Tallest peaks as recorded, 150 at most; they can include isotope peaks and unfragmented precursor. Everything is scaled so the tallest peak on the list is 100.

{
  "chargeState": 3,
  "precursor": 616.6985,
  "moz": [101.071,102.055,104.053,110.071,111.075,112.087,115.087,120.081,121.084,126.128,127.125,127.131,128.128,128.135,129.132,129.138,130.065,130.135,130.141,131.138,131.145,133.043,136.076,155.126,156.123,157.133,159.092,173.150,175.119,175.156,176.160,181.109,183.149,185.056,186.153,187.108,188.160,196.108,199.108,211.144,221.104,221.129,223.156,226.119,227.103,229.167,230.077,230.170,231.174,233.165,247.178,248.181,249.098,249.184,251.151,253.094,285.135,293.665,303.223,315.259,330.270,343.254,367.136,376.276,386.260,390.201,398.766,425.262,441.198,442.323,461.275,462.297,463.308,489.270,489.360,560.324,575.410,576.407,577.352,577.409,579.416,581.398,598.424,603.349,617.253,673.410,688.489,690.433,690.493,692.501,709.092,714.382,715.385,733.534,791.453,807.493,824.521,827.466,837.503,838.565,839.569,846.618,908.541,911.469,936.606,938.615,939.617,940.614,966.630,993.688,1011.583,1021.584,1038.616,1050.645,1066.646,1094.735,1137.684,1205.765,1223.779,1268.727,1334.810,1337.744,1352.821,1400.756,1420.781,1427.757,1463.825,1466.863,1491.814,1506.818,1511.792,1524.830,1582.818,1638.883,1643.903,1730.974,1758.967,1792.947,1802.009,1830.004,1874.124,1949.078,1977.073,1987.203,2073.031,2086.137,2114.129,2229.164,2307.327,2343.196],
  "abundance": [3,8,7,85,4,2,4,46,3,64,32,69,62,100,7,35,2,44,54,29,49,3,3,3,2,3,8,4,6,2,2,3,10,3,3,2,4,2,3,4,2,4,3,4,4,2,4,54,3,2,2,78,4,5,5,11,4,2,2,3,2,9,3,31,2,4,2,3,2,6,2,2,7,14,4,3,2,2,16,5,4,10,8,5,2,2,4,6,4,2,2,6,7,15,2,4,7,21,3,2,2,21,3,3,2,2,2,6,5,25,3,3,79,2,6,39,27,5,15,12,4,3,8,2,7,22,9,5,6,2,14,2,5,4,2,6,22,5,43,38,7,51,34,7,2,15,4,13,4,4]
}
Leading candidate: (+229.16)-C(+57.02)VPQIIAFLNSK(+229.16) (fairly high)
Monoisotopic mass: 1847.0745 Da; Mass error: -0.4 ppm; Matched intensity: 42%; Measured neutral mass: 1847.074 Da
Matched peaks: 128.135 reporter ion; 127.131 reporter ion; 126.128 reporter ion; 128.128 reporter ion; 230.170 whole tag; 130.141 reporter ion; 131.145 reporter ion; 120.081 F immonium; 130.135 reporter ion; 129.138 reporter ion; 127.125 reporter ion; 376.276 y1; 131.138 reporter ion; 827.466 b5; 577.352 y3; 489.270 b2; 129.132 reporter ion; 463.308 y2; 714.382 b4; 690.433 y4; 390.201 b1; 837.503 y5; 101.071 Q immonium; 908.541 y6; 133.043 C(cam) immonium; 231.174 whole tag M+1; 121.084 F immonium M+1; 223.156 y2-H2O^2+; 560.324 y3-NH3; 1011.583 b7; 673.410 y4-NH3; 461.275 a2

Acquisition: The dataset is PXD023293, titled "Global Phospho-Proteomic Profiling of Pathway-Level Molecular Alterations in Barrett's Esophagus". Species sampled: Homo sapiens. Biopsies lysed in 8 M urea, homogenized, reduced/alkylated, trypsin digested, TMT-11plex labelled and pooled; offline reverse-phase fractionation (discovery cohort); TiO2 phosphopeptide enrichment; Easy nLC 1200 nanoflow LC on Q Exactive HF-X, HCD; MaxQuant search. Conditions of this sample: material: esophageal biopsy; multiplexed: Barrett's esophagus, paired adjacent normal and non-Barrett's control biopsies. The protease here was trypsin. Measured on Q Exactive HF-X. Multiply charged fragments may be listed at their singly charged m/z, since the data were charge-deconvoluted.